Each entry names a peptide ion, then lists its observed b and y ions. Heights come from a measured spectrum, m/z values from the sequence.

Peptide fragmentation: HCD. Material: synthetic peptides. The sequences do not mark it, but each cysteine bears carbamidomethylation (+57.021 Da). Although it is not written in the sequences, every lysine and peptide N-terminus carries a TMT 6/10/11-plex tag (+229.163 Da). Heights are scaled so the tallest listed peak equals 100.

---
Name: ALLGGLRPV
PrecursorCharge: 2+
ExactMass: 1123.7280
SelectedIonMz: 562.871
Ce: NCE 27
mz_values: [824.535, 754.502, 711.451, 641.418, 598.367, 584.397, 541.346, 527.375, 504.332, 455.805, 414.291, 301.207, 215.139]
intensity_values: [10, 5, 11, 4, 14, 3, 7, 13, 3, 100, 13, 11, 22]
ion: ["y_8", "b_6", "y_7", "b_5", "y_6", "b_4", "y_5", "b_3", "b_8^2", "b_7^2", "b_2", "b_1", "y_2"]

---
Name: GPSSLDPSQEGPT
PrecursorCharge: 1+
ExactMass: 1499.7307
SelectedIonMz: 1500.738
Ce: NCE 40
mz_values: [1098.563, 970.504, 883.472, 786.419, 715.326, 671.393, 558.308, 471.276, 403.182, 384.244, 287.192, 274.140, 217.118]
intensity_values: [2, 3, 1, 100, 1, 17, 62, 29, 3, 5, 48, 3, 11]
ion: ["b_9", "b_8", "b_7", "b_6", "y_7", "b_5", "b_4", "b_3", "y_4", "b_2", "b_1", "y_3", "y_2"]

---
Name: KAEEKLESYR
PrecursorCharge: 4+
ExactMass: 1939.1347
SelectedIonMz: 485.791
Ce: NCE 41
mz_values: [1353.721, 916.550, 758.471, 677.364, 667.341, 641.846, 589.348, 577.324, 554.257, 534.994, 512.803, 505.983, 462.969, 458.779, 425.274, 425.214, 394.258, 338.182, 329.736, 294.218, 175.119]
intensity_values: [4, 2, 3, 14, 12, 8, 24, 11, 12, 15, 9, 30, 10, 10, 21, 31, 14, 6, 5, 8, 100]
ion: ["y_9", "b_4", "b_7^2", "y_9^2", "y_5", "y_8^2", "b_9^3", "y_7^2", "y_4", "b_8^3", "y_6^2", "b_7^3", "b_6^3", "b_4^2", "b_5^3", "y_3", "b_3^2", "y_2", "b_2^2", "b_1^2", "y_1"]

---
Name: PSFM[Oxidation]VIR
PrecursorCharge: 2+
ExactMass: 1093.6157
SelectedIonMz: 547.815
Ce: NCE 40
mz_values: [920.511, 807.427, 768.407, 708.359, 561.323, 414.255, 387.271, 288.203, 175.119]
intensity_values: [2, 8, 1, 16, 40, 22, 10, 11, 100]
ion: ["b_6", "b_5", "y_6", "b_4", "b_3", "b_2", "y_3", "y_2", "y_1"]

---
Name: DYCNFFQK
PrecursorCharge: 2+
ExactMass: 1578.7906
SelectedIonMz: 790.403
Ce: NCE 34
mz_values: [1235.608, 1204.529, 1076.471, 1072.545, 929.402, 912.514, 798.471, 668.291, 651.403, 508.260, 504.334, 376.276, 345.197]
intensity_values: [28, 20, 30, 20, 48, 29, 33, 32, 54, 38, 56, 89, 100]
ion: ["y_7", "b_7", "b_6", "y_6", "b_5", "y_5", "y_4", "b_3", "y_3", "b_2", "y_2", "y_1", "b_1"]

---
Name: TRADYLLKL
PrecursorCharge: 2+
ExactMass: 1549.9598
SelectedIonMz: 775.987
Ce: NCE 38
mz_values: [1064.655, 1062.615, 993.618, 949.530, 878.591, 836.446, 715.528, 710.440, 673.383, 602.444, 558.356, 489.360, 487.319, 331.218]
intensity_values: [9, 12, 5, 8, 52, 4, 8, 50, 100, 17, 7, 31, 18, 6]
ion: ["y_7", "b_7", "y_6", "b_6", "y_5", "b_5", "y_4", "b_8^2", "b_4", "y_3", "b_3", "y_2", "b_2", "b_1"]

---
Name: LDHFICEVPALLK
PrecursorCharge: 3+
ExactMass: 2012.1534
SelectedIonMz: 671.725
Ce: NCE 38
mz_values: [1243.634, 1158.675, 1144.566, 1015.523, 998.645, 869.602, 855.493, 770.534, 742.409, 673.481, 622.321, 602.444, 595.340, 572.787, 508.265, 489.360, 458.281, 428.250, 385.771, 376.276, 371.708, 343.254, 298.174]
intensity_values: [4, 2, 9, 3, 2, 4, 21, 100, 32, 20, 5, 31, 53, 32, 31, 39, 22, 26, 13, 45, 64, 3, 27]
ion: ["b_8", "y_8", "b_7", "b_6", "y_7", "y_6", "b_5", "y_5", "b_4", "y_4", "b_8^2", "y_3", "b_3", "b_7^2", "b_6^2", "y_2", "b_2", "b_5^2", "y_5^2", "y_1", "b_4^2", "b_1", "b_3^2"]

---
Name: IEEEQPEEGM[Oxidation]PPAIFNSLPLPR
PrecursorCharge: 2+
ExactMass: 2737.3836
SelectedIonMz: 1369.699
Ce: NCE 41
mz_values: [1321.763, 1270.600, 1224.710, 1213.579, 1127.657, 1084.536, 955.493, 943.536, 858.441, 796.468, 730.382, 682.425, 661.385, 601.339, 595.393, 482.309, 472.297, 385.256, 343.254, 272.172, 175.119]
intensity_values: [33, 10, 9, 5, 5, 8, 3, 10, 73, 8, 100, 13, 3, 88, 17, 58, 93, 3, 67, 32, 16]
ion: ["y_12", "b_9", "y_11", "b_8", "y_10", "b_7", "b_6", "y_8", "b_5", "y_7", "b_4", "y_6", "y_12^2", "b_3", "y_5", "y_4", "b_2", "y_3", "b_1", "y_2", "y_1"]

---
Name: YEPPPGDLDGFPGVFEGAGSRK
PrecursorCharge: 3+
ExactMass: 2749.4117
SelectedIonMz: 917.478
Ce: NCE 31
mz_values: [1537.832, 1417.684, 1333.743, 1270.615, 1213.594, 1179.600, 1115.079, 1098.567, 1080.600, 1066.552, 1018.026, 985.483, 940.989, 933.531, 883.475, 870.456, 826.933, 804.489, 769.420, 740.909, 716.382, 676.430, 667.375, 619.329, 540.804, 522.276, 402.748, 393.234, 376.276]
intensity_values: [4, 14, 29, 12, 22, 6, 96, 6, 10, 28, 14, 23, 3, 7, 23, 4, 4, 7, 68, 6, 4, 1, 49, 16, 4, 100, 19, 20, 13]
ion: ["y_13", "b_11", "y_11", "b_10", "b_9", "y_21^2", "y_20^2", "b_8", "y_8", "y_19^2", "y_18^2", "b_7", "y_16^2", "y_7", "y_15^2", "b_6", "y_14^2", "y_6", "y_13^2", "y_12^2", "b_4", "y_4", "y_11^2", "b_3", "y_8^2", "b_2", "y_6^2", "b_1", "y_1"]